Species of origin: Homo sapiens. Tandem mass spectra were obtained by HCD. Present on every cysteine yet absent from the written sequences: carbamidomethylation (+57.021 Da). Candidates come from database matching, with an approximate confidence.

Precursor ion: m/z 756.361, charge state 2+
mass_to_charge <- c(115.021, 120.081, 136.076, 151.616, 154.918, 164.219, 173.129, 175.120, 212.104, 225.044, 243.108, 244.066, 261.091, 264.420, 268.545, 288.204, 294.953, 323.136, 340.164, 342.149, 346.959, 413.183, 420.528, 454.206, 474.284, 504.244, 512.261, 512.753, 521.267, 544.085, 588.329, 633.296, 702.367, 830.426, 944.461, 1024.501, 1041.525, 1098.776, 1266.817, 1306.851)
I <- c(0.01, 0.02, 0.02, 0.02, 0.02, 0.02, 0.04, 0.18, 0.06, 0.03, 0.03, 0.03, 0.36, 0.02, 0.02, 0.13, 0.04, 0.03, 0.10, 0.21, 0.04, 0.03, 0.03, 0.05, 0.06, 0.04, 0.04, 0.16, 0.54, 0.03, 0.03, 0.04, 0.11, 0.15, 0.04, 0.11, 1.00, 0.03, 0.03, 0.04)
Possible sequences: {"(pyro)-QVMEPNQNNWLR": "99%"}
PTMs: cyclisation to pyroglutamate on the N-terminus
Formula: C65H98N20O20S
Theoretical neutral mass: 1510.6987 Da
Matched intensity: 82%
Backbone bonds with an ion: 8 of 11
Organism: Homo sapiens
Neutral mass: 1510.707 Da
Residues the ladder does not order: Q1-M3, P5-N6
Fragment annotation:
  175.120 y1
  212.104 int PN
  243.108 int NQ
  261.091 int ME
  288.204 y2
  340.164 int PNQ
  342.149 b3
  454.206 int PNQN
  474.284 y3
  512.753 y8-NH3 2+
  521.267 y8 2+
  588.329 y4
  702.367 y5
  830.426 y6
  1024.501 y8-NH3
  1041.525 y8